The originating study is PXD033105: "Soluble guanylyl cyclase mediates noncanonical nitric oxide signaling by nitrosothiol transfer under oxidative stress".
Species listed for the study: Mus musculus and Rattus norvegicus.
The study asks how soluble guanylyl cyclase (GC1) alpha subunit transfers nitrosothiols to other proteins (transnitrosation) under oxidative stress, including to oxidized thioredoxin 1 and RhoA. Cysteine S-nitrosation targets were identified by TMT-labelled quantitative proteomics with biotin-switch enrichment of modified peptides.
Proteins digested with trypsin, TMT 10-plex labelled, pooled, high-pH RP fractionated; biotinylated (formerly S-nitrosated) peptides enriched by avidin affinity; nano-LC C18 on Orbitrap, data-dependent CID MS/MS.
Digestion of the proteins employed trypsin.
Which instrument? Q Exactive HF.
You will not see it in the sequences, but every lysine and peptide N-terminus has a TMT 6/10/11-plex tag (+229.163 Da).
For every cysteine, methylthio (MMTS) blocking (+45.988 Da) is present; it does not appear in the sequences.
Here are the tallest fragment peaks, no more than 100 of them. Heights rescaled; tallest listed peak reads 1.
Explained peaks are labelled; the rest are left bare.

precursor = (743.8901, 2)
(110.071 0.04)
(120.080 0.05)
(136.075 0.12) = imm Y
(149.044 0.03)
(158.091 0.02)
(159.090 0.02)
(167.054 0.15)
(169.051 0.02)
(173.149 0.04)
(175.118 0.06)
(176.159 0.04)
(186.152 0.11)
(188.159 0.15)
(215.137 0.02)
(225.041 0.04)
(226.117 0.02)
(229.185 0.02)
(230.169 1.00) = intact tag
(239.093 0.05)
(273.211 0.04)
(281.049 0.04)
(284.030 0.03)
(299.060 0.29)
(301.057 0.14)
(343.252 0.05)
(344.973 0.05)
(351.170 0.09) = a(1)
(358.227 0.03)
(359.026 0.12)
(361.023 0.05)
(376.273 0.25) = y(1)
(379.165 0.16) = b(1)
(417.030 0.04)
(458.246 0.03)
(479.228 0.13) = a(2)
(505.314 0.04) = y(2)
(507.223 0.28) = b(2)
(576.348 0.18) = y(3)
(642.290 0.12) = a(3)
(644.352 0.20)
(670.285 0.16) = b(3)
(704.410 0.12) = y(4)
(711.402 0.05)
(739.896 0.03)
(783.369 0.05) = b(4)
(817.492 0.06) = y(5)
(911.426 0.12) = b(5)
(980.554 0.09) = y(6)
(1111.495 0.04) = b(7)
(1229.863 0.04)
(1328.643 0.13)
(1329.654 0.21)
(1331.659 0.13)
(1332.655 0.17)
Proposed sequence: CQYLQAEK (confidence 0.99)
Formula: C59[13C]8H109N13[15N]2O18S2
Intensity explained: 52%
Bonds covered: 7 of 7
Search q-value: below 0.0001
Stretches of unproven order: none